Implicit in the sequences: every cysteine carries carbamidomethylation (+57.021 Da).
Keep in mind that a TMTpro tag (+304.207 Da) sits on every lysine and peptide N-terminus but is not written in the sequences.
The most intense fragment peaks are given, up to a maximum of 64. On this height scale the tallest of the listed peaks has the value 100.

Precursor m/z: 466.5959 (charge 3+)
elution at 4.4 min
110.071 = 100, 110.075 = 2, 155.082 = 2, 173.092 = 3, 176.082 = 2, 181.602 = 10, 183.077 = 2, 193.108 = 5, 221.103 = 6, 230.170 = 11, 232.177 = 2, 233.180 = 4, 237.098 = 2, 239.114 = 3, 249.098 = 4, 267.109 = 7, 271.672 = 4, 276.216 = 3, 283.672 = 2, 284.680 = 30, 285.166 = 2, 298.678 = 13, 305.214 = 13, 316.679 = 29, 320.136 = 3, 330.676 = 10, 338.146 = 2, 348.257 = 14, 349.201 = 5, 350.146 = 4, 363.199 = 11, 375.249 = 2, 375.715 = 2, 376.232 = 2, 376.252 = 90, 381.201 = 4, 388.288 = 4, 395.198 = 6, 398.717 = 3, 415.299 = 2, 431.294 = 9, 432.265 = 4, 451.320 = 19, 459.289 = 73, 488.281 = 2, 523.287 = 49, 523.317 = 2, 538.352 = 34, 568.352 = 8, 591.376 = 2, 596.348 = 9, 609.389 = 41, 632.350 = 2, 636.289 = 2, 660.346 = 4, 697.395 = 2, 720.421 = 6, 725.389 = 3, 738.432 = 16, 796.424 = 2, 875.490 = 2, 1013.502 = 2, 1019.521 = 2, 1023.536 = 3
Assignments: y1 = 451.32; y2 = 538.35; y3 = 609.39; y4 = 738.43; y5 = 875.49; b1 = 376.25; b2 = 523.29; b3 = 660.35; b3^2 = 330.68; b4^2 = 395.20; y3-H2O = 591.38; y4-H2O = 720.42; b2-CH4SO = 459.29; b3-CH4SO = 596.35; b4-CH4SO = 725.39; b5-CH4SO = 796.42; a1 = 348.26; a3 = 632.35; internal-HE-CO = 239.11; internal-HE-H2O = 249.10; internal-HE = 267.11; internal-HEA-H2O = 320.14; internal-HEA = 338.15; imm H = 110.07; intact tag = 305.21
Sequences that fit:
- AM[Oxidation]HEASK	99%
Modifications: oxidation on M2
Chemical formula: C47[13C]14H102N12[15N]4O18S
Theoretical neutral mass: 1396.7630 Da
Share of listed intensity explained: 71%
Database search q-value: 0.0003

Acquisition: Sample organism: Mus musculus. Recorded for this sample: multiplex: pooled TMTpro-16plex channels of mixed experimental conditions. The enzyme used for digestion was trypsin. Instrument: Orbitrap Eclipse; fragmentation: HCD.